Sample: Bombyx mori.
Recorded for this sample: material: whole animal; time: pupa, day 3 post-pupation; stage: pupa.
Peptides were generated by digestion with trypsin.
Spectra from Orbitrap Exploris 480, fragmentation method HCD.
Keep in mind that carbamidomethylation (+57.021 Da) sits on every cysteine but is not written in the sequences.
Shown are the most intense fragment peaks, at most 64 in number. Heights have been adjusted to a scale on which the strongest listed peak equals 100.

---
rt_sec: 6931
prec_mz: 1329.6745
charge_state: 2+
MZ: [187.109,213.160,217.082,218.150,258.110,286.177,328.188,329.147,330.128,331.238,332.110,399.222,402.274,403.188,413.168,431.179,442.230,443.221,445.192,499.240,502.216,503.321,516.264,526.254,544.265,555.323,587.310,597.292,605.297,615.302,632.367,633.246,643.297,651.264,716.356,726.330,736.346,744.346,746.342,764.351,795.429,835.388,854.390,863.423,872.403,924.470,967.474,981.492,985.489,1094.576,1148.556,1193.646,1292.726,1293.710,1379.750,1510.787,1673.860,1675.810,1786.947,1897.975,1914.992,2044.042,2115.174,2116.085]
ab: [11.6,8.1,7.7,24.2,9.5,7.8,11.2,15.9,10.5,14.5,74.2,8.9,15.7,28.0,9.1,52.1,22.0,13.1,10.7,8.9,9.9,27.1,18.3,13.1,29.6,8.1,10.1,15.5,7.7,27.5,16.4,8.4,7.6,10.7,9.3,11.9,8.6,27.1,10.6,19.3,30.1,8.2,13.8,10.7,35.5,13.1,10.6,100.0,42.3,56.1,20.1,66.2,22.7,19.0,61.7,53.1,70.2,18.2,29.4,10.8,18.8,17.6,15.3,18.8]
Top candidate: TDDVLAEQLYMSVVIGEYETAIAK
Confidence: 90%
Runners-up: none close
Mods: none; Formula: C118H188N26O41S; Calculated monoisotopic mass: 2657.3146 Da; Explained intensity: 80%; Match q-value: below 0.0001; Observed mass: 2657.334 Da
Labelled peaks: 981.492 = y9 | 332.110 = b3 | 1673.860 = y15 | 1193.646 = y11 | 1379.750 = y13 | 1094.576 = y10 | 1510.787 = y14 | 431.179 = b4 | 985.489 = b9 | 872.403 = b8 | 795.429 = y7 | 544.265 = b5 | 1786.947 = y16 | 615.302 = b6 | 744.346 = b7 | 503.321 = y5 | 218.150 = y2 | 1292.726 = y12 | 442.230 = int LAEQ | 1148.556 = b10 | 1914.992 = y17 | 2044.042 = y18 | 632.367 = y6 | 329.147 = int AEQ | 402.274 = y4 | 597.292 = b6-H2O | 331.238 = y3 | 854.390 = b8-H2O | 526.254 = b5-H2O | 924.470 = y8 | 726.330 = b7-H2O | 187.109 = int SV | 328.188 = int DVL | 1897.975 = y17-NH3 | 967.474 = b9-H2O | 587.310 = a6 | 258.110 = int EQ | 413.168 = b4-H2O | 213.160 = int VL | 286.177 = int SVV | 217.082 = b2